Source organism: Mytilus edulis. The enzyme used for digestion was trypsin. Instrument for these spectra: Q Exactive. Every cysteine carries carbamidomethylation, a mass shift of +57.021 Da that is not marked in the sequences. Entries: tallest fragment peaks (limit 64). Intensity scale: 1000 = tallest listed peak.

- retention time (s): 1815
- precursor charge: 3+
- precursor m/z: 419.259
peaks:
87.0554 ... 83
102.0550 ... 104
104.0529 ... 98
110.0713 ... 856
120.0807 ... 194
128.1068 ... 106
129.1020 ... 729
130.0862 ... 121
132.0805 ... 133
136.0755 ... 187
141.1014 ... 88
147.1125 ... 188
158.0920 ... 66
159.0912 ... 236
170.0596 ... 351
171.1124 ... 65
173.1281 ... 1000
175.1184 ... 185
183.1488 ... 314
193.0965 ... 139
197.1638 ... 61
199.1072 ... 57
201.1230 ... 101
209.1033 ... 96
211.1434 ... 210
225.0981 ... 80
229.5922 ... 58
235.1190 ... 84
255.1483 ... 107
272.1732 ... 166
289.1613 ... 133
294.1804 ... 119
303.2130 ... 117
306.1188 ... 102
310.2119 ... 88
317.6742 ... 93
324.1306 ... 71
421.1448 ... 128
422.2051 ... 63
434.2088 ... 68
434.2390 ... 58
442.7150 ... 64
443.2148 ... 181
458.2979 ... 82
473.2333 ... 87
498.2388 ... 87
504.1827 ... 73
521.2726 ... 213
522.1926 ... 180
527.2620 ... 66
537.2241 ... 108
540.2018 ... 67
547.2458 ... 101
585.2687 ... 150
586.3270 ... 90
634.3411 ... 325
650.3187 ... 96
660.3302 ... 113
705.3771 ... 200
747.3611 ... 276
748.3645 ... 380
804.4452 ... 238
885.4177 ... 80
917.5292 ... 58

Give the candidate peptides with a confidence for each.
KLPIVAPHQPR
Conf.: 99%

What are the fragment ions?
175.12 y1 | 272.17 y2 | 634.34 y5 | 317.67 y5^2 | 705.38 y6 | 804.45 y7 | 917.53 y8 | 158.09 y1-NH3 | 310.21 internal-PIV | 110.07 Imm-H
Apparently also in the isolation window: SIPAHSLEEGGR (3+, m/z 418.21): 201.12 b2 | 289.16 y3 | 547.25 y5 | 660.33 y6 | 747.36 y7